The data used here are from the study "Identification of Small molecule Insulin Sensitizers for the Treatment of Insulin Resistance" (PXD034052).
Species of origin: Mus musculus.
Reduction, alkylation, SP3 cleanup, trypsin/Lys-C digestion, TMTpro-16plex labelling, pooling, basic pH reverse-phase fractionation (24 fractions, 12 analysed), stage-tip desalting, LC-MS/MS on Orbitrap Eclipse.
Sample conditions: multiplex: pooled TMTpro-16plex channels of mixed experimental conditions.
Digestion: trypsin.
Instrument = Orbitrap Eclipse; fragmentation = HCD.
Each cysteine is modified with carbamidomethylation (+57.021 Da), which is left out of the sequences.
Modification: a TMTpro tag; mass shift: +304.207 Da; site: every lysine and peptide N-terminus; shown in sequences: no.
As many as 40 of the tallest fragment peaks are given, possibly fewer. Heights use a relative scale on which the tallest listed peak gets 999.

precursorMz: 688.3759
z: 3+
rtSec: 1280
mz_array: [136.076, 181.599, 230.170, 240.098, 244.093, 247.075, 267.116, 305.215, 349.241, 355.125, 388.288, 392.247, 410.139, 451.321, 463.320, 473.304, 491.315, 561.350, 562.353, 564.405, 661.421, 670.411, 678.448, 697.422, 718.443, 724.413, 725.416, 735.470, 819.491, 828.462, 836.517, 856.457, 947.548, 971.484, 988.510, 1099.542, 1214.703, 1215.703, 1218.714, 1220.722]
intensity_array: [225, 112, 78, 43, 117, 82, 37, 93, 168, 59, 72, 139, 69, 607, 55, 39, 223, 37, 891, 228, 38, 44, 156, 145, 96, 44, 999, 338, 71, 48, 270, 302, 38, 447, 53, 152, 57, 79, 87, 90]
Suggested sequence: SVAYMDQQTGNLK
Certainty: 0.99
PTMs: only the fixed ones; Elemental formula: C77[13C]14H149N19[15N]4O28S; Calculated monoisotopic mass: 2062.1014 Da; Mass error: +2.2 ppm; Share of listed intensity explained: 85%; Backbone bonds with an ion: 12 of 12; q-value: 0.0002; Species: Mus musculus; Residues whose order the peaks leave open: none
Peak identities:
451.321 y1
564.405 y2
678.448 y3
735.470 y4
836.517 y5
392.247 b1
491.315 b2
562.353 b3
725.416 b4
856.457 b5
971.484 b6
1099.542 b7
661.421 y3-NH3
718.443 y4-NH3
819.491 y5-NH3
947.548 y6-NH3
473.304 b2-H2O
463.320 a2
697.422 a4
828.462 a5
244.093 internal-DQ
247.075 internal-MD
410.139 internal-YMD
136.076 Y immonium
305.215 tag ion